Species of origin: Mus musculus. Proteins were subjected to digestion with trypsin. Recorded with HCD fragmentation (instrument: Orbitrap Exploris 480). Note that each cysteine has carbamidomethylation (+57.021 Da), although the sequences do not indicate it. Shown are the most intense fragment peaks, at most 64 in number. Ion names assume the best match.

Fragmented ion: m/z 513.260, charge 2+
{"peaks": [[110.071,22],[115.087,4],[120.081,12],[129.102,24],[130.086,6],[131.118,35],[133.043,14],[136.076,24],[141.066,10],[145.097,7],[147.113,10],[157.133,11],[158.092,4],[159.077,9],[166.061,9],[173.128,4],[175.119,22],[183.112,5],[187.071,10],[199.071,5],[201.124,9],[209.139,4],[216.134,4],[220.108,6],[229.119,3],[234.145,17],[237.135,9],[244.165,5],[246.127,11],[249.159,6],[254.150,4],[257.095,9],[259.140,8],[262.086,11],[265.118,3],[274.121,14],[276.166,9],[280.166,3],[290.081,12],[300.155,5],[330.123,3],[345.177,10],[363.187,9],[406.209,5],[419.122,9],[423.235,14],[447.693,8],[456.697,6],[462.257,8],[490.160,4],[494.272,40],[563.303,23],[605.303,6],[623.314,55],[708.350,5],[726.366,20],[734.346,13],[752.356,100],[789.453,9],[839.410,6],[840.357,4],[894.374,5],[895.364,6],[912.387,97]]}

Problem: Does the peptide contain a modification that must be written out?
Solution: Negative.

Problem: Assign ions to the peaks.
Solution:
| m/z | ion |
|---|---|
| 147.113 | y1 |
| 234.145 | y2 |
| 363.187 | y3 |
| 462.257 | y4 |
| 563.303 | y5 |
| 726.366 | y6 |
| 187.071 | b2 |
| 300.155 | b3 |
| 129.102 | y1-H2O |
| 130.086 | y1-NH3 |
| 216.134 | y2-H2O |
| 345.177 | y3-H2O |
| 708.350 | y6-H2O |
| 159.077 | a2 |
| 136.076 | imm(Y) |

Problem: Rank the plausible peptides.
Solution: ADLYTVESK
Confidence: very high
Another precursor seems to contribute: ICEEAFTR (2+), giving y1 175.119, b2 274.121, y2 276.166, y3 423.235, y4 494.272, y5 623.314, y6 752.356, y7 912.387